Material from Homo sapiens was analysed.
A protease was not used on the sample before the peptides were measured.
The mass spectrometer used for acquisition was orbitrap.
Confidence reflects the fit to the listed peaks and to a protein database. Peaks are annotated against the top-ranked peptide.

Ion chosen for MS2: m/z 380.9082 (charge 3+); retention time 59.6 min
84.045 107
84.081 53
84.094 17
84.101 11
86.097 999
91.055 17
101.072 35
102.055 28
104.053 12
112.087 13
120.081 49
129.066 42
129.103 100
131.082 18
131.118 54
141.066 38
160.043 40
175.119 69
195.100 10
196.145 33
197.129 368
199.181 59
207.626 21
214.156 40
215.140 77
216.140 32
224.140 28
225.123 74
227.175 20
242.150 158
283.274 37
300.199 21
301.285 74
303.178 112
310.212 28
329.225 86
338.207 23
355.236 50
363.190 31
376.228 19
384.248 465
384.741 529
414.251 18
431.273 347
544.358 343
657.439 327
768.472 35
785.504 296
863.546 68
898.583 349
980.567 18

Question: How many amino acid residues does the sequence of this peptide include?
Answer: 9 residues in total.

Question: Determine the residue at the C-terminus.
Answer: It is arginine (R).

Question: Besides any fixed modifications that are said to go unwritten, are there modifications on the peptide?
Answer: No modifications to list.

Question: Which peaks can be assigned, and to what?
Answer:
* 84.045 = imm E-H2O
* 84.081 = imm K-NH3
* 86.097 = imm L/I
* 101.072 = imm Q
* 102.055 = a1+
* 112.087 = imm R-NH3
* 175.119 = y1+
* 199.181 = int LI-CO
* 207.626 = y3-NH3++
* 214.156 = int IQ-CO
* 215.140 = a2+
* 216.140 = y3++
* 225.123 = b2-H2O+
* 227.175 = int LI
* 242.150 = int IQ
* 300.199 = y7+++
* 303.178 = y2+
* 329.225 = y5++
* 338.207 = b3-H2O+
* 355.236 = int LIQ
* 384.741 = y6-NH3++
* 414.251 = y3-NH3+
* 431.273 = y3+
* 544.358 = y4+
* 657.439 = y5+
* 768.472 = y6-NH3+
* 785.504 = y6+
* 898.583 = y7+

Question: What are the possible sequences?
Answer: ELIQLIKQR (prob. 0.99)